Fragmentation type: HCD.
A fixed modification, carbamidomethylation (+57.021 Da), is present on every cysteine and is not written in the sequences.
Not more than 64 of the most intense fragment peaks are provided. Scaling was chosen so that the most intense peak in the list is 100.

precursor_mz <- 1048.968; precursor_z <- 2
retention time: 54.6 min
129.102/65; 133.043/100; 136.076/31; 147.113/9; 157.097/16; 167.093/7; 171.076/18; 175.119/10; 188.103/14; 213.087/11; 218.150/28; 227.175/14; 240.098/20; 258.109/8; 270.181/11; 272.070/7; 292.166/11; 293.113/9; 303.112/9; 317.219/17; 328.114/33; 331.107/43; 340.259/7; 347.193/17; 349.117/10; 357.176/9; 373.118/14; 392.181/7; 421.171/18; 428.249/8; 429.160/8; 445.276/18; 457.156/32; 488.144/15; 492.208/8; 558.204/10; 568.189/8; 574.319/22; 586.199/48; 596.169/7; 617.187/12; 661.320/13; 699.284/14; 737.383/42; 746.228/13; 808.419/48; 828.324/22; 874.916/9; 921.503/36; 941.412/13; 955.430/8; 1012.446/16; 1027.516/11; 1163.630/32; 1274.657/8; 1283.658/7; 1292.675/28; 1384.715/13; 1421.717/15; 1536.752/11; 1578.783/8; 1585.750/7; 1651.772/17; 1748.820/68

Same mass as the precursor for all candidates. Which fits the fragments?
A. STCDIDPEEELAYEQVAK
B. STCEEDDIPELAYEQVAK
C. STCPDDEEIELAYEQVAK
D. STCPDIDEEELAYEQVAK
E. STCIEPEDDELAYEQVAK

Selected: C, STCPDDEEIELAYEQVAK. Count the b and y ions that match: 11 for A, 11 for B, 16 for C, 13 for D and 11 for E.

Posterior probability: 0.99
What each peak is:
mz,ion
129.102,y1-H2O
133.043,immonium C(cam)
136.076,immonium Y
147.113,y1
171.076,b2-H2O
213.087,internal PD
218.150,y2
240.098,internal EQ-H2O
258.109,internal EQ
293.113,internal YE
317.219,y3
328.114,internal PDD
331.107,b3-H2O
349.117,b3
357.176,internal EQV
373.118,internal CPD
421.171,internal YEQ
428.249,y4-NH3
445.276,y4
457.156,internal PDDE
488.144,internal CPDD
492.208,internal AYEQ
574.319,y5
586.199,internal PDDEE
699.284,internal PDDEEI
737.383,y6
808.419,y7
874.916,y15^2
921.503,y8
1163.630,y10
1274.657,y11-H2O
1292.675,y11
1421.717,y12
1536.752,y13
1651.772,y14
1748.820,y15